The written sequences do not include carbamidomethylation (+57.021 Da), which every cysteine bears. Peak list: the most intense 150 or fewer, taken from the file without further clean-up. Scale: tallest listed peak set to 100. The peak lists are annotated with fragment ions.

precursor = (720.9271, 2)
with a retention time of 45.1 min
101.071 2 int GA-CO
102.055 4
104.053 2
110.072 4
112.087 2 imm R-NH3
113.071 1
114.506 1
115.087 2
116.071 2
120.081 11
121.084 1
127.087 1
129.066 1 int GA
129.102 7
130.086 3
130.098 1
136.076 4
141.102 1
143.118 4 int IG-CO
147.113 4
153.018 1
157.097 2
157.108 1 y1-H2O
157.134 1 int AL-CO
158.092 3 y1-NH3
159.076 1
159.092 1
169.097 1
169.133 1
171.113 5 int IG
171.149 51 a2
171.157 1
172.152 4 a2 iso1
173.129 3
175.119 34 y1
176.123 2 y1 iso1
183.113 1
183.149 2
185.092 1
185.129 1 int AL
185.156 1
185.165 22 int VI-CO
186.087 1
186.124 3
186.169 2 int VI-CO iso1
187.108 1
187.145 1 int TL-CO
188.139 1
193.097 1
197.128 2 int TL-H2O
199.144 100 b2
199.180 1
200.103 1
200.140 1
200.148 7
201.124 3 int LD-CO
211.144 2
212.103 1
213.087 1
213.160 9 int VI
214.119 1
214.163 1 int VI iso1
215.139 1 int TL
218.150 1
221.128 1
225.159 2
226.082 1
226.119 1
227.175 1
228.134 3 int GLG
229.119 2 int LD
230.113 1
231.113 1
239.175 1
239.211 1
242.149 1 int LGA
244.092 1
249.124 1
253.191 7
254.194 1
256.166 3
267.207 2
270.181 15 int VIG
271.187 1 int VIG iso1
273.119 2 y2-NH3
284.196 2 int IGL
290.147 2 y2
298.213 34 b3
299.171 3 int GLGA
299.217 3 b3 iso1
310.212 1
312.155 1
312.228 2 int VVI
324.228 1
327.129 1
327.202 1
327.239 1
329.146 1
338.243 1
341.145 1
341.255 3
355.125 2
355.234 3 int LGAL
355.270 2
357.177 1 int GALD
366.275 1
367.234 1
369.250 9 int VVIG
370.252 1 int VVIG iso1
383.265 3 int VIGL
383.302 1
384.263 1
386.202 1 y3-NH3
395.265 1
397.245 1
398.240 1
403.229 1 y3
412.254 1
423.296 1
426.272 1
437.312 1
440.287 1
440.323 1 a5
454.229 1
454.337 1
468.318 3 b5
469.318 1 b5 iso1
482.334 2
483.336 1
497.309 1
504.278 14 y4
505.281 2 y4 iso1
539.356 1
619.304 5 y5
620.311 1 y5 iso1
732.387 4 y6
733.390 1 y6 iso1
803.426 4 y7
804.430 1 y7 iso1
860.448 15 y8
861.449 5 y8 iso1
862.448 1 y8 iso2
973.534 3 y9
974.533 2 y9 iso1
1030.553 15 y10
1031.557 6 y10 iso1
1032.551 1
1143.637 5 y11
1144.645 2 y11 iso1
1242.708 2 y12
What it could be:
1) VVVIGLGALDTLDR: near certain
PTMs: none | Molecular formula: C64H113N17O20 | Calculated monoisotopic mass: 1439.8348 Da | Mass error: +3.4 ppm | Share of listed intensity explained: 75% | Backbone bonds with an ion: 12 of 13 | Precursor neutral mass: 1439.840 Da

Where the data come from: Sample: Vibrio anguillarum. Peptides were generated by digestion with trypsin. The spectra come from Q Exactive, and fragmentation was by HCD.